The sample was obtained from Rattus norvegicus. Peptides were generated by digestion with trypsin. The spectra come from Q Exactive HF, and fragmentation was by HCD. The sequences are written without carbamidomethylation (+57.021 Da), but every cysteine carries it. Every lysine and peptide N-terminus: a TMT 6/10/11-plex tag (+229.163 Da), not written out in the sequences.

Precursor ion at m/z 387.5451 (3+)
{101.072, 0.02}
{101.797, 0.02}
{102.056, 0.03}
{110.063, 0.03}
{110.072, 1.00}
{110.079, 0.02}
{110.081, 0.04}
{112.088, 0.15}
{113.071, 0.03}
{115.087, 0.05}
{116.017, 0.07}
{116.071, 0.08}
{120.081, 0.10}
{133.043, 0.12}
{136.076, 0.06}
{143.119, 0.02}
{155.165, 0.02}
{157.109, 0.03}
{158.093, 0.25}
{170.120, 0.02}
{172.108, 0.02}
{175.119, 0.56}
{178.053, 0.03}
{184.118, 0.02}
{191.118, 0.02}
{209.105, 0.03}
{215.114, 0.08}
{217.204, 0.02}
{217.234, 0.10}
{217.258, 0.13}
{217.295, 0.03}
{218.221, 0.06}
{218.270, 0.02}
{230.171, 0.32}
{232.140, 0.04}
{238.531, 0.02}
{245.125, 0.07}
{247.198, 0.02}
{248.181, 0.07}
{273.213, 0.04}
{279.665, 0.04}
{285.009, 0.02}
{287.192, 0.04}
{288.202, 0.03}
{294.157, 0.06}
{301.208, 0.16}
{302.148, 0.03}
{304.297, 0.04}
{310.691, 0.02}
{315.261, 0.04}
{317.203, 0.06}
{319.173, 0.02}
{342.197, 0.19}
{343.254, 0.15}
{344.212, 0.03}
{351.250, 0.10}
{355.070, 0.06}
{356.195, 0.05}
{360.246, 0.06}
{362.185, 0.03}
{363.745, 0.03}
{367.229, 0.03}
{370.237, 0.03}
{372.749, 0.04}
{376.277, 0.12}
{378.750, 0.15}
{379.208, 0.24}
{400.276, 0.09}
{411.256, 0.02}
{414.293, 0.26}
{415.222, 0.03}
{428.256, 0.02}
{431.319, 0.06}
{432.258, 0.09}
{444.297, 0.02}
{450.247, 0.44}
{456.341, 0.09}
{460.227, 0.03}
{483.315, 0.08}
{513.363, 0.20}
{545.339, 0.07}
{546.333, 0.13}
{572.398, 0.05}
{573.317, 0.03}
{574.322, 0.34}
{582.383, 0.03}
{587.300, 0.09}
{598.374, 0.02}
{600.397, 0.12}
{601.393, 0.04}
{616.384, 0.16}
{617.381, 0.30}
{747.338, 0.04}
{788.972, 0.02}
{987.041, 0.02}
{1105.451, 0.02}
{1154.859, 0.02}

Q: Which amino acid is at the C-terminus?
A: R = arginine.

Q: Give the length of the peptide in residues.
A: 8 residues in total.

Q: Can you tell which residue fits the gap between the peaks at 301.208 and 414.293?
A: They sit 113.085 apart, and that matches leucine or isoleucine (L/I) (residue mass 113.084).

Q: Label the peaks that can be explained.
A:
y1+ +R	175.119
y2+ +G	232.140
y3+ +F	379.208
y4+ +A	450.247
y5+ +H	587.300
y5++	294.157
y6+ +C	747.338
b1+ +A	301.208
b2+ +L	414.293
b3+ +C	574.322
b4++ +H	356.195
y1-H2O+	157.109
y1-NH3+	158.093
y2-NH3+	215.114
y3-NH3+	362.185
a1+	273.213
a3+	546.333
internal HA	209.105
imm. H	110.072
imm. R-NH3	112.088
imm. F	120.081
imm. C(cam)	133.043
cleaved tag	230.171

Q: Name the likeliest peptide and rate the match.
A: ALCHAFGR
Reliability: high

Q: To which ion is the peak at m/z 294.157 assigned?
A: At m/z 294.157: y5++, corresponding to the last 5 residues (HAFGR), charge 2+.

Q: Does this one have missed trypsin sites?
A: The peptide contains none.